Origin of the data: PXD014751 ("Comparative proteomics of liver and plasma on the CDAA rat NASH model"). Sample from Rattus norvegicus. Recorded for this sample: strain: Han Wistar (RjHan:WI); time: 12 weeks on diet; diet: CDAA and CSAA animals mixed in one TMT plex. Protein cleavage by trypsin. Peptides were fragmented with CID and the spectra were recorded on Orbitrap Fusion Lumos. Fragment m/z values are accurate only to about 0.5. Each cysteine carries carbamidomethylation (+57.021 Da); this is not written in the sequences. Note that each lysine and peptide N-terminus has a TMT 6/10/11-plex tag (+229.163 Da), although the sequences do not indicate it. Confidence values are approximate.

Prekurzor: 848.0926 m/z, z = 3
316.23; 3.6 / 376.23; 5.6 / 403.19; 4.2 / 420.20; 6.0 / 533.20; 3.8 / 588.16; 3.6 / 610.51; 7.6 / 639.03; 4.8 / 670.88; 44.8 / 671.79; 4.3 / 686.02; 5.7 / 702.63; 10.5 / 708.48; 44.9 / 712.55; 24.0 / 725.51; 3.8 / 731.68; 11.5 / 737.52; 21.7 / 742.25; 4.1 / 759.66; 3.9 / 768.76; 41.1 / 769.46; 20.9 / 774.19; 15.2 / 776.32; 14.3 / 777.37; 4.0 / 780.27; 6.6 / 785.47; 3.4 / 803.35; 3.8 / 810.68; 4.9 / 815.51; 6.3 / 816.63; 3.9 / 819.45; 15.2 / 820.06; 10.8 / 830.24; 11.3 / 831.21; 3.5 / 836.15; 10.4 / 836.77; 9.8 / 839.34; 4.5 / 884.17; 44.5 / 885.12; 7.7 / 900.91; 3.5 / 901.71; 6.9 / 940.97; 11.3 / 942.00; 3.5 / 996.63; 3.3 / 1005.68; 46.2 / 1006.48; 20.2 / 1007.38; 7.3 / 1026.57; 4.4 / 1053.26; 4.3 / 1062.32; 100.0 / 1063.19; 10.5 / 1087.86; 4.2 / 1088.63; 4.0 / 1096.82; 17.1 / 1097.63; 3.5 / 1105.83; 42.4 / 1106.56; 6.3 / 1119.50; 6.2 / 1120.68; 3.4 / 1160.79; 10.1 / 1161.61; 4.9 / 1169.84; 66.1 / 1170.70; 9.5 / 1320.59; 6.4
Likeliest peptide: KIDSDSDGFLTENELSQW, near certain
Precursor error: -3.2 ppm | Share of listed intensity explained: 56% | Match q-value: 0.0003 | Protein's organism: Rattus norvegicus | Measured neutral mass: 2541.256 Da
Labelled peaks:
y3-NH3	403.19
y3	420.20
y4	533.20
b7 2+	610.51
b8 2+	639.03
b9 2+	712.55
b10 2+	768.76
y6	776.32
y6 isotope	777.37
b3	815.51
b3 isotope	816.63
b11 2+	819.45
b12 2+	884.17
b13 2+	940.97
b14 2+	1005.68
b15 2+	1062.32
b16-H2O 2+	1096.82
b16 2+	1105.83
y9	1119.50
y9 isotope	1120.68
b17-H2O 2+	1160.79
b17 2+	1169.84